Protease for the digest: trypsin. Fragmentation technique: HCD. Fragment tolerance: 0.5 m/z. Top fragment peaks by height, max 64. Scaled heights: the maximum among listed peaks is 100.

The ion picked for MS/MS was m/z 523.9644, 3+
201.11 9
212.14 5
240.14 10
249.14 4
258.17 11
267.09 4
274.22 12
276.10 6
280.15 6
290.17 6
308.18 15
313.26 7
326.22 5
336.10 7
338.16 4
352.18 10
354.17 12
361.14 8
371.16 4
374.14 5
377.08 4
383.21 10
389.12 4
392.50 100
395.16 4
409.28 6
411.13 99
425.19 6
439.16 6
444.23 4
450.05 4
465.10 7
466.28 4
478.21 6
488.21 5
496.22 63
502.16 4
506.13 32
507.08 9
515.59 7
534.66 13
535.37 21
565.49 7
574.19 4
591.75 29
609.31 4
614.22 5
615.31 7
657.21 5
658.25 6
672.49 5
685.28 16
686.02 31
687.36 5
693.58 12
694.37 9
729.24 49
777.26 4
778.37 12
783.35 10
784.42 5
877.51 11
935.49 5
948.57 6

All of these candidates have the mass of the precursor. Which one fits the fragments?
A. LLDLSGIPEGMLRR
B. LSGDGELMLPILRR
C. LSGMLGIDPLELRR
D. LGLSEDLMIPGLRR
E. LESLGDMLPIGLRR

Selected: C, LSGMLGIDPLELRR.

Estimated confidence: 0.99
Matched peaks: 444.23: y3, 783.35: y6, 392.50: y6(2+), 506.13: y8(2+), 534.66: y9(2+), 591.75: y10(2+), 685.28: y12(2+), 729.24: y13(2+), 201.11: b2, 258.17: b3, 389.12: b4, 502.16: b5, 672.49: b7, 240.14: b3-H2O, 371.16: b4-H2O, 784.42: y6+i